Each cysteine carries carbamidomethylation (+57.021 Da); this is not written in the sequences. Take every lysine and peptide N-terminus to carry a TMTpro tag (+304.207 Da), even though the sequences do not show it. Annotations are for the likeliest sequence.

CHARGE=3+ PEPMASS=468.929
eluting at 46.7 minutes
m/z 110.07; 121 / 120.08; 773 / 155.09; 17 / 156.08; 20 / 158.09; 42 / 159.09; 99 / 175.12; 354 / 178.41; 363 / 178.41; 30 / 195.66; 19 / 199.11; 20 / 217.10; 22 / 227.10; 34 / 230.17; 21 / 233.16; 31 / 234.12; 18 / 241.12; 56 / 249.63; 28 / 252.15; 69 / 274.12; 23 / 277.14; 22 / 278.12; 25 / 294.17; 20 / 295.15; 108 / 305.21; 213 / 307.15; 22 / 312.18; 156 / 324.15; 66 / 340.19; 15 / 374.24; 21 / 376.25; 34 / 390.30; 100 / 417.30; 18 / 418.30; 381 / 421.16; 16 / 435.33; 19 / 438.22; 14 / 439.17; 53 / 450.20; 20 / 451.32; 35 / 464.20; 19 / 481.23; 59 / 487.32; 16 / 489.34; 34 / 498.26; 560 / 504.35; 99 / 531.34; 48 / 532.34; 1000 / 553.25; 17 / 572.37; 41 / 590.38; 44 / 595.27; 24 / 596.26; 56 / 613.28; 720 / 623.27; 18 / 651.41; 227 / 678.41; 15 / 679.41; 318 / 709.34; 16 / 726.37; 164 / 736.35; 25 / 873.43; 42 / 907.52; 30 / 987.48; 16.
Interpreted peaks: 110.07 -> imm(H) | 120.08 -> imm(F) | 158.09 -> y1-NH3 | 159.09 -> imm(W) | 175.12 -> y1 | 241.12 -> y3-NH3++ | 249.63 -> y3++ | 294.17 -> y2-H2O | 295.15 -> y2-NH3 | 305.21 -> tag ion | 307.15 -> y4++ | 312.18 -> y2 | 324.15 -> WH internal | 390.30 -> a1 | 418.30 -> b1 | 439.17 -> DWH internal | 481.23 -> y3-NH3 | 498.26 -> y3 | 504.35 -> a2 | 532.34 -> b2 | 595.27 -> y4-H2O | 596.26 -> y4-NH3 | 613.28 -> y4 | 651.41 -> a3 | 679.41 -> b3 | 709.34 -> y5-NH3 | 726.37 -> y5 | 873.43 -> y6 | 907.52 -> b5 | 987.48 -> y7
Candidates:
#1 LNFIDWHR, probability 0.99
Elemental formula: C60[13C]7H98N16[15N]2O15 | Explained intensity: 83% | Cleavages seen: 7 of 7 | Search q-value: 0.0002 | From protein: Centrosomal protein POC5 (POC5, Q8NA72) | Location: 183-190 | Taxon: Homo sapiens | Neutral mass: 1403.765 Da

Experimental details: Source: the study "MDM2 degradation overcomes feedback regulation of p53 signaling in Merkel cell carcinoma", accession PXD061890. Source organism: Homo sapiens. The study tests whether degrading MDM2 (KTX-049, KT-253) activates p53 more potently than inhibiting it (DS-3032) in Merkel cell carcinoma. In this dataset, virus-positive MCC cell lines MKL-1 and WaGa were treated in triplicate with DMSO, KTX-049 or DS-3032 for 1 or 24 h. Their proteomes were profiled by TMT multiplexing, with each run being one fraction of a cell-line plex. Proteins were subjected to digestion with trypsin. Acquisition: HCD on Orbitrap Fusion Lumos.